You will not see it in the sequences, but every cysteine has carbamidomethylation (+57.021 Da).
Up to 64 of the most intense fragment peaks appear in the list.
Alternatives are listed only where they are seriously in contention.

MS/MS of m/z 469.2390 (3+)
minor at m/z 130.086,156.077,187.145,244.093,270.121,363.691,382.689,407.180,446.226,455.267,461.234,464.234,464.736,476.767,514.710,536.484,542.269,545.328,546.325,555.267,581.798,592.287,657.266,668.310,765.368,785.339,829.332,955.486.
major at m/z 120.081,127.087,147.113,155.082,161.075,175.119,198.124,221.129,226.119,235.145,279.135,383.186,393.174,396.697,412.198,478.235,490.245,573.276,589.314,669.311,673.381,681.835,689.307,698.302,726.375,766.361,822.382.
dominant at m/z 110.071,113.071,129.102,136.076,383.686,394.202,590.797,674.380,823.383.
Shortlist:
* AT[Dehydrated]APQTQHVSPMR (prob. 85%)
Modifications: dehydration on T2
Monoisotopic mass: 1404.6932 Da
Matched intensity: 28%
Bonds covered: 8 of 12
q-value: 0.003
Protein: Elongation factor 1-delta (EEF1D, P29692)
Protein's organism: Homo sapiens
Precursor neutral mass: 1404.695 Da
Stretches of unproven order: A1-T2, T6-Q7, S10-M12
Explained peaks: 175.119 (y1); 490.245 (y4); 589.314 (y5); 726.375 (y6); 363.691 (y6^2); 955.486 (y8); 542.269 (y9^2); 590.797 (y10^2); 394.202 (y10^3); 155.082 (b2); 226.119 (b3); 581.798 (y10-18^2); 127.087 (a2); 198.124 (a3); 592.287 (int. PQTQH); 110.071 (Imm-H)

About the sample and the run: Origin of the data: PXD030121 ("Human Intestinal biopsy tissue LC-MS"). Sample source (organism): Homo sapiens. Recorded for this sample: material: colon biopsy tissue; clinical group: severe ulcerative colitis; treatment: none (no infliximab history). Protease for the digest: trypsin. Acquisition: HCD on Orbitrap Exploris 480.